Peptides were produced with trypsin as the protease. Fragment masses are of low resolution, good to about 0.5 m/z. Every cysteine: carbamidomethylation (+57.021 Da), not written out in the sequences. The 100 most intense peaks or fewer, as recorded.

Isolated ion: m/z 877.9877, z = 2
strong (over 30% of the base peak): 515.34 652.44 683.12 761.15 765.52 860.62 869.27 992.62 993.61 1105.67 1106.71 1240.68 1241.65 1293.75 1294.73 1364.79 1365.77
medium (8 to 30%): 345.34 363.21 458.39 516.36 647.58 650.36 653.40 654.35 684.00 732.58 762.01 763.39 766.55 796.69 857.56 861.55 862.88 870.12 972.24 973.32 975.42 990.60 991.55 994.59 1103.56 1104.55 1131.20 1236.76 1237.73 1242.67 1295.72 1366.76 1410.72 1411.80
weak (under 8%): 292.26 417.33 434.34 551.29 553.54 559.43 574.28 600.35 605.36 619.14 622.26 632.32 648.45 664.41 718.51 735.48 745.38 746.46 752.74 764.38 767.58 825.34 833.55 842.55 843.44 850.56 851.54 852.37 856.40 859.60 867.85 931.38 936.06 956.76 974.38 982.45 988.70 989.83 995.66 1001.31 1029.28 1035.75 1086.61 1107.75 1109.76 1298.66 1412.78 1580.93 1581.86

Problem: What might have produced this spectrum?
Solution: YAGVAGMINILHGLGLR (prob. 99%)

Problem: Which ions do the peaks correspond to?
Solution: 292.26 b3, 345.34 y3, 363.21 a4, 434.34 a5, 458.39 y4, 515.34 y5, 516.36 y5 isotope, 553.54 y10 2+, 622.26 a7, 632.32 b7-H2O, 647.58 y12 2+, 650.36 b7, 652.44 y6, 653.40 y6 isotope, 683.12 y13 2+, 732.58 y14 2+, 735.48 a8, 745.38 b8-H2O, 761.15 y15 2+, 763.39 b8, 764.38 b8 isotope, 765.52 y7, 766.55 y7 isotope, 796.69 y16 2+, 869.27 precursor-H2O 2+, 990.60 b10, 991.55 b10 isotope, 992.62 y9, 993.61 y9 isotope, 1086.61 b11-NH3, 1103.56 b11, 1104.55 b11 isotope, 1105.67 y10, 1106.71 y10 isotope, 1236.76 y11, 1237.73 y11 isotope, 1240.68 b12, 1241.65 b12 isotope, 1293.75 y12, 1294.73 y12 isotope, 1364.79 y13, 1365.77 y13 isotope, 1410.72 b14, 1411.80 b14 isotope, 1580.93 b16, 1581.86 b16 isotope

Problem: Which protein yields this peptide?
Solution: Saccharopine dehydrogenase (NAD(+), L-glutamate-forming) (A0A8W8LL21), residues 199 to 215.

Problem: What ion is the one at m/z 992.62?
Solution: Peak at m/z 992.62, assigned y9: the last 9 residues (NILHGLGLR), charge 1+.